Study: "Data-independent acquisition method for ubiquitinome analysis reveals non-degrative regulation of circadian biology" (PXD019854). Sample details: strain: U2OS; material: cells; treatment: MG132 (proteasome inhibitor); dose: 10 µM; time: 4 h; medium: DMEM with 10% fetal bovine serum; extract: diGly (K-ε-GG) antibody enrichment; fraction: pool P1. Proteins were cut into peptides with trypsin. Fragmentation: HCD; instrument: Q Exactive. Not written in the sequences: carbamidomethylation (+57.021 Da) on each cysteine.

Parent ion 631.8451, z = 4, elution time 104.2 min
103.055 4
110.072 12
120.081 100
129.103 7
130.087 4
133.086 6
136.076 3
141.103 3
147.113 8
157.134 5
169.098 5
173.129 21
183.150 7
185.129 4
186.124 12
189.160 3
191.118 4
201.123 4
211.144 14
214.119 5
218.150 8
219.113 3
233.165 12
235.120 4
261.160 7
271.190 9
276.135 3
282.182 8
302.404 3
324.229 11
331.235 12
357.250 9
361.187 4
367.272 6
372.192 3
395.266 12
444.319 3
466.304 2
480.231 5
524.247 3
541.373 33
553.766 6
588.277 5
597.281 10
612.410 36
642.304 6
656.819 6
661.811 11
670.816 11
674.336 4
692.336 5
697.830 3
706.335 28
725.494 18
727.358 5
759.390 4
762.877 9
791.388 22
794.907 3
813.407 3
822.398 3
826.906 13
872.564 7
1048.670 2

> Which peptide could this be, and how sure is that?
- GAPHM(ox)QALHFSFALGAFLAPLLAK (firm)

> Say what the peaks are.
immonium F 120.081
y(6) 612.410
y(5) 541.373
b(13)++ 706.335
b(15)++ 791.388
y(7) 725.494
int. PL 211.144
b(16)++ 826.906
y(3) 331.235
immonium H 110.072
int. LAPL 395.266
int. FL-CO 233.165
int. PLL 324.229
b(12)-H2O++ 661.811
b(12)++ 670.816
b(11)++ 597.281
b(14)++ 762.877
y(5)++ 271.190
int. LAP 282.182
y(2) 218.150
y(1) 147.113
y(1)-H2O 129.103
y(8) 872.564
int. FL 261.160
int. PL-CO 183.150
b(10)++ 553.766
int. AL-CO 157.134
b(9)++ 480.231
int. AP 169.098
b(11)-H2O++ 588.277
int. AL 185.129
int. FA-CO 191.118
y(2)-NH3 201.123
int. PH 235.120
y(1)-NH3 130.087
y(4) 444.319
b(8) 822.398
int. FA 219.113
int. GAF 276.135
int. AP-CO 141.103

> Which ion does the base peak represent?
The peak at m/z 120.081 belongs to immonium F, i.e. the immonium ion of phenylalanine.

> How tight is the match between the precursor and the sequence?
Compared with the calculated m/z (631.8438), the error amounts to +2.1 ppm.

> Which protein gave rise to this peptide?
Sodium-dependent glucose transporter 1 (MFSD4B, Q5TF39), residues 118 to 141.

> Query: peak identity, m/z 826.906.
The peak at m/z 826.906 comes from b(16)++, that is, the first 16 residues (GAPHMQALHFSFALGA), charge 2+.